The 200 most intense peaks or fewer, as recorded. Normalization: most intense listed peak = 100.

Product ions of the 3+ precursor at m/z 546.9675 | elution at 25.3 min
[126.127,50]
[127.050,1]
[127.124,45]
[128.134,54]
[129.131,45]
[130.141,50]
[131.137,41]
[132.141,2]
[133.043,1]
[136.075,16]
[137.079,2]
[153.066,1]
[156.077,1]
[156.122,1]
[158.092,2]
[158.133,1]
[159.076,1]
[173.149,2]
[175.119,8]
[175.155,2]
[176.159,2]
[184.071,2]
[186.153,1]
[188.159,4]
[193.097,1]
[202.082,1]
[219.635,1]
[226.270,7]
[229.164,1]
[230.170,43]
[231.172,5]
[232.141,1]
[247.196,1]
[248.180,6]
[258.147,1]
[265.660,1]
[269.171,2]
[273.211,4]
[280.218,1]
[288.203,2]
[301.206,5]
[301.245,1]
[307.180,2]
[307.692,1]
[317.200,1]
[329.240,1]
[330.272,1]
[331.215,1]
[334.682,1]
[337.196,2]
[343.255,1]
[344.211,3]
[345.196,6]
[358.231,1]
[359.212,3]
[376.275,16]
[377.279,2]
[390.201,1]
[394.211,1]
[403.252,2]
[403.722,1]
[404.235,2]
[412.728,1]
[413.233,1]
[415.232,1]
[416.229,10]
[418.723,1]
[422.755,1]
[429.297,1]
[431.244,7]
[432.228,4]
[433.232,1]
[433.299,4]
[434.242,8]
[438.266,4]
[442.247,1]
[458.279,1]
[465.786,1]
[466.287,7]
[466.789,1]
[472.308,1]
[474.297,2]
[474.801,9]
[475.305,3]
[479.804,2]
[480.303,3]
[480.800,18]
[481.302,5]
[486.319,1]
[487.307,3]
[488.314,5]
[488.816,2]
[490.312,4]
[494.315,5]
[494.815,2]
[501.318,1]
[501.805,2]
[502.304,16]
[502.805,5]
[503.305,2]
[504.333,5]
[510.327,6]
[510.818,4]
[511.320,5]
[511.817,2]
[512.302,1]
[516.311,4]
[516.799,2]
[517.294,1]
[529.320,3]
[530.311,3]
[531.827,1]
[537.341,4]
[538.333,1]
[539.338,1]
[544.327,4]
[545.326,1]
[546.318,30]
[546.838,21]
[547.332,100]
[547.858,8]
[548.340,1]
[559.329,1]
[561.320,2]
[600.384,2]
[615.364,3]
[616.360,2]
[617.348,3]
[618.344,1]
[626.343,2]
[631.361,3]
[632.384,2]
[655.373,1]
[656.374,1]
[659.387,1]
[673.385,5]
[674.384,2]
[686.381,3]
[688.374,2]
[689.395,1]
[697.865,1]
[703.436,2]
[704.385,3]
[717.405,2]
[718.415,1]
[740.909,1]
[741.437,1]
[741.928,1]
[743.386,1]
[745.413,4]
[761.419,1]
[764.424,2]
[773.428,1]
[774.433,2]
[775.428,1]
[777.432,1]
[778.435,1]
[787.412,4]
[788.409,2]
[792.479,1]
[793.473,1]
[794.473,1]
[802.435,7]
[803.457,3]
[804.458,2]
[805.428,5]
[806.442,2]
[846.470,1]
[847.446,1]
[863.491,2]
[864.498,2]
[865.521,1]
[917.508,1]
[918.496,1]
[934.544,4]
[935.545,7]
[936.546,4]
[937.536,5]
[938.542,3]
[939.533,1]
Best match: (+229.16)-SVNSSTMAQQK(+229.16) (90%)
Modified residues: a TMT 6/10/11-plex tag on the N-terminus and a TMT 6/10/11-plex tag on K11; Cleavages seen: 9 of 10; Organism: Homo sapiens; Stretches of unproven order: V2-N3
Fragment matches:
y(1) 376.275
y(2) 504.333
y(3) 632.384
y(4) 703.436
b(1) 317.200
b(3) 530.311
b(4) 617.348
b(5) 704.385
b(6) 805.428
y(2)-NH3 487.307
y(3)-NH3 615.364
y(6)-H2O 917.508
y(6)-NH3 918.496
b(3)-H2O 512.302
b(5)-H2O 686.381
b(6)-H2O 787.412
a(6) 777.432
cleaved tag 230.170
reporter 126.127
reporter 127.124
reporter 128.134
reporter 129.131
reporter 130.141
reporter 131.137
reporter iso1 132.141
cleaved tag iso1 231.172
y(1) iso1 377.279
a(6) iso1 778.435
b(6)-H2O iso1 788.409

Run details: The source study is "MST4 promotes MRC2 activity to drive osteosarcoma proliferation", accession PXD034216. Organism: Homo sapiens. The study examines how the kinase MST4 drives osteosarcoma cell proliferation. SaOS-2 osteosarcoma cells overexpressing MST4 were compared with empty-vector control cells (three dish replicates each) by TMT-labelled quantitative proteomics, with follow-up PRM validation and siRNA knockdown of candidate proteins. Proteolysis: trypsin. Fragmentation was carried out by HCD, with Orbitrap Fusion as the instrument.